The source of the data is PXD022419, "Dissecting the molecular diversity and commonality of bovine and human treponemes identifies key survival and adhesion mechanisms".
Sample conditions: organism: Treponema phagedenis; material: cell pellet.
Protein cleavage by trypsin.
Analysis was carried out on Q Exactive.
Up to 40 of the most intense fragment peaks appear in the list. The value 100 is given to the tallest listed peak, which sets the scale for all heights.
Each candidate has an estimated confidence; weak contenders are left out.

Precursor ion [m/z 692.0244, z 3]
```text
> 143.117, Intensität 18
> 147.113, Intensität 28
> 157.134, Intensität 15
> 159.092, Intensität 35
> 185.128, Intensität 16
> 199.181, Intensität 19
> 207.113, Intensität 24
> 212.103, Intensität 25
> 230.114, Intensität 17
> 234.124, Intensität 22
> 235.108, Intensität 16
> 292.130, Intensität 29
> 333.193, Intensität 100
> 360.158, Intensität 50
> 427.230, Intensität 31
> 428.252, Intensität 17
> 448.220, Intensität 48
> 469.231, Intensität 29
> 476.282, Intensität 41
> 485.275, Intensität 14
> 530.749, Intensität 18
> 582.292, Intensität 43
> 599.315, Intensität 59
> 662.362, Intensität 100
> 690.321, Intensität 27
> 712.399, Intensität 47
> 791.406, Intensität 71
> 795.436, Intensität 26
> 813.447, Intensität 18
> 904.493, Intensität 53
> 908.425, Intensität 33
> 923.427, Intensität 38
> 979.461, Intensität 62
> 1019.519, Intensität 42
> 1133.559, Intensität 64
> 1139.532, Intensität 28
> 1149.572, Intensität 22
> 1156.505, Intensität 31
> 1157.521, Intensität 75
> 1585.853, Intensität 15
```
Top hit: KAIDGNLTQNDLEWSNKK, probability 0.99
Elemental formula: C89H144N26O31
Precursor mass error: +1.1 ppm
Backbone bonds with an ion: 12 of 17
Source protein: Phosphoribosylamine--glycine ligase (purD, A0A0B7GZP3)
Location: 309-326
Measured neutral mass: 2073.051 Da
Residues whose order the peaks leave open: K1-D4, S15-K17
Marked peaks:
* 147.113 = y1
* 476.282 = y4
* 662.362 = y5
* 791.406 = y6
* 904.493 = y7
* 1019.519 = y8
* 1133.559 = y9
* 428.252 = b4
* 485.275 = b5
* 599.315 = b6
* 712.399 = b7
* 813.447 = b8
* 582.292 = b6-NH3
* 795.436 = b8-H2O
* 157.134 = int. AI-CO
* 185.128 = int. AI
* 212.103 = int. TQ-H2O
* 230.114 = int. TQ
* 159.092 = Imm-W